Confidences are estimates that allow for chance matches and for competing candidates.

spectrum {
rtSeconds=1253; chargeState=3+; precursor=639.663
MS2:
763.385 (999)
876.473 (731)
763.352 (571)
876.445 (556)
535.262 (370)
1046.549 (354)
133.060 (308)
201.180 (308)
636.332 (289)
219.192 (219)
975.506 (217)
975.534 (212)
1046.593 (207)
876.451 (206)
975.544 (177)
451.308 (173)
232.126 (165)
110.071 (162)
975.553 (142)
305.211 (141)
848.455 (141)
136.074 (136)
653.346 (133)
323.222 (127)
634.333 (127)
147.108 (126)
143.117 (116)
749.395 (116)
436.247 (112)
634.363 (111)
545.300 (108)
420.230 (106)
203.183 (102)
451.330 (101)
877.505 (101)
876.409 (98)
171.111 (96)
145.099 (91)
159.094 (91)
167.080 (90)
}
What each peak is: H immonium at 110.071, whole tag at 305.211, b1 at 436.247, b3 at 636.332, y5 at 653.346
Proposed sequence: (+304.21)-MAEIPSTETPFPHR (about even)
Measured neutral mass: 1915.967 Da

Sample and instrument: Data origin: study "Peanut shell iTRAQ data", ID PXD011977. This sample is of Arachis hypogaea origin. Recorded for this sample: run type: fraction series; material: shell; extract: high-pH reversed-phase peptide fraction; itraq channels: mixed treatment conditions. Cleavage enzyme: trypsin. Acquisition was done on TripleTOF 5600.